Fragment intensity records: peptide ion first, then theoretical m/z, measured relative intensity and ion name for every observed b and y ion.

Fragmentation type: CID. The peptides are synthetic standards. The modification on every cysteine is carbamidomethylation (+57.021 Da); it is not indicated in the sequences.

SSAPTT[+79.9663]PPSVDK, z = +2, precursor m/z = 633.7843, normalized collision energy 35
246.108 2 b3
262.140 2 y2
361.208 1 y3
444.209 1 b5
462.707 1 y8++
511.234 100 y9++
546.752 42 y10++
590.268 3 y11++
625.223 25 b6
642.346 20 y6
823.360 3 y7
906.360 1 b9
924.407 2 y8
1021.460 13 y9
1092.497 2 y10
1120.456 3 b11

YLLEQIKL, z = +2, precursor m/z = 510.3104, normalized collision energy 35
260.197 12 y2
277.155 34 b2
372.237 2 y6++
373.281 4 y3
390.239 6 b3
444.763 14 b7++
501.340 18 y4
519.281 3 b4
630.382 19 y5
647.340 4 b5
743.466 100 y6
760.424 34 b6
856.550 4 y7
888.519 19 b7

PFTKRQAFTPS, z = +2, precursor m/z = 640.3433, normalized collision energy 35
203.103 30 y2
245.128 6 b2
304.150 17 y3
346.176 4 b3
415.238 6 b7++
451.219 6 y4
467.759 4 y8++
474.271 2 b4
488.772 17 b8++
518.283 15 y9++
522.256 4 y5
539.296 100 b9++
587.822 42 b10++
591.817 21 y10++
630.372 17 b5
758.431 8 b6
806.416 13 y7
829.468 19 b7
934.510 6 y8
976.536 43 b8
1035.558 17 y9
1077.584 62 b9

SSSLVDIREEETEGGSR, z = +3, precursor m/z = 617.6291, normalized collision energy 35
262.103 2 b3
303.646 3 y6++
319.172 4 y3
368.167 1 y7++
375.187 5 b4
376.194 24 y4
429.738 4 b8++
432.688 2 y8++
474.256 8 b5
494.259 2 b9++
497.210 2 y9++
505.237 10 y5
558.780 5 b10++
575.260 16 y10++
589.283 14 b6
606.284 23 y6
623.302 2 b11++
631.802 29 y11++
673.825 9 b12++
689.316 74 y12++
702.367 3 b7
735.327 8 y7
738.850 100 y13++
766.857 5 b14++
795.368 24 b15++
838.884 72 b16++
858.468 2 b8
864.369 2 y8
882.424 2 y16++
987.511 2 b9
993.412 3 y9

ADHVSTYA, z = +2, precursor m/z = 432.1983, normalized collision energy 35
187.071 3 b2
253.118 18 y2
324.130 3 b3
339.166 7 y6++
354.166 15 y3
387.674 91 b7++
396.680 9 y7++
423.199 100 b4
441.198 3 y4
510.231 5 b5
540.266 3 y5
611.278 15 b6
677.325 4 y6
774.342 60 b7

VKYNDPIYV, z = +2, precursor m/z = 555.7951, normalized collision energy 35
228.171 4 b2
281.150 42 y2
391.234 2 b3
415.724 1 b7++
491.286 27 y4
497.256 100 b8++
505.277 6 b4
506.261 3 y8++
606.313 5 y5
620.304 26 b5
830.441 70 b7
883.420 10 y7
993.504 27 b8

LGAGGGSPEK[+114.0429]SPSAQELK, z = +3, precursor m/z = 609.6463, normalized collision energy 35
242.150 9 b3
260.197 8 y2
294.671 2 y5++
299.171 3 b4
356.193 5 b5
386.714 65 y7++
389.239 1 y3
413.214 3 b6
430.230 12 y8++
484.743 15 b10++
500.246 16 b7
517.298 4 y4
528.259 26 b11++
551.299 21 y9++
576.786 7 b12++
588.335 7 y5
655.820 58 b14++
664.346 45 y11++
675.367 16 y6
707.862 18 y12++
726.342 14 b9
736.373 21 y13++
764.884 27 y14++
772.420 100 y7
784.371 26 b16++
793.394 70 y15++
828.913 45 y16++
840.913 4 b17++
857.424 92 y17++
859.452 34 y8
968.480 3 b10
1055.512 13 b11

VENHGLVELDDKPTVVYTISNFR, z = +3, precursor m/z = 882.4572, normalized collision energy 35
322.187 3 y2
343.161 1 b3
369.201 2 y6++
436.230 9 y3
480.220 9 b4
523.262 23 y4
537.242 5 b5
553.777 2 b10++
636.346 22 y5
648.851 17 y11++
650.326 29 b6
675.338 7 b12++
712.898 31 y12++
723.865 2 b13++
737.394 43 y6
749.394 43 b7
770.412 49 y13++
774.389 5 b14++
823.923 20 b15++
827.925 9 y14++
873.457 16 b16++
900.457 85 y7
948.989 20 y16++
954.989 13 b17++
991.521 29 b9
998.523 22 y17++
999.526 77 y8
1005.513 9 b18++
1055.065 11 y18++
1062.055 7 b19++
1083.576 46 y19++
1098.594 19 y9
1105.571 7 b20++
1106.548 54 b10
1152.105 13 y20++
1162.592 5 b21++
1199.642 12 y10
1209.127 14 y21++
1221.575 46 b11
1296.695 100 y11
1349.670 21 b12
1424.790 2 y12
1539.817 2 y13

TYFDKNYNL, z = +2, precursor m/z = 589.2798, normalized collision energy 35
246.145 6 y2
265.118 29 b2
409.208 2 y3
412.187 9 b3
457.224 8 y7++
466.711 7 b7++
523.251 33 y4
523.733 62 b8++
527.214 5 b4
538.756 5 y8++
651.346 3 y5
655.309 2 b5
766.373 17 y6
769.352 2 b6
913.441 100 y7
932.415 14 b7
1046.458 7 b8

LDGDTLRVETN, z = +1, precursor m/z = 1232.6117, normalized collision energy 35
502.214 1 b5
731.405 1 y6
771.400 9 b7
832.452 43 y7
870.468 2 b8
999.511 11 b9
1004.501 100 y9
1100.558 12 b10
1119.528 1 y10

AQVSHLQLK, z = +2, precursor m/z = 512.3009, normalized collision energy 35
147.113 1 y1
200.103 51 b2
260.197 11 y2
299.171 13 b3
319.703 4 y5++
363.219 3 y6++
382.706 1 b7++
386.203 4 b4
388.255 11 y3
412.753 27 y7++
439.248 2 b8++
476.782 16 y8++
501.340 25 y4
523.262 6 b5
636.346 13 b6
638.398 25 y5
725.430 94 y6
764.405 18 b7
824.499 100 y7
877.489 22 b8

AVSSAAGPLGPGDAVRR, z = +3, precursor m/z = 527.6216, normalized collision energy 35
171.113 8 b2
258.145 2 b3
414.228 1 y8++
416.214 15 b5
470.770 12 y9++
487.251 11 b6
519.296 12 y10++
544.273 2 b7
547.807 53 y11++
583.325 78 y12++
618.844 17 y13++
662.360 17 y14++
705.876 100 y15++

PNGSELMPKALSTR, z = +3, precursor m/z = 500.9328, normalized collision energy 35
175.119 3 y1
212.103 10 b2
269.124 3 b3
274.164 2 y5++
338.211 6 y6++
356.156 3 b4
363.199 6 y3
386.737 51 y7++
452.258 24 y8++
476.283 10 y4
477.739 15 b9++
485.199 10 b5
508.800 19 y9++
513.258 1 b10++
547.320 21 y5
569.800 2 b11++
573.321 12 y10++
598.283 7 b6
613.316 3 b12++
616.837 12 y11++
645.348 100 y12++
663.840 1 b13++
675.415 4 y6
702.369 51 y13++
729.324 6 b7
772.468 19 y7
903.508 3 y8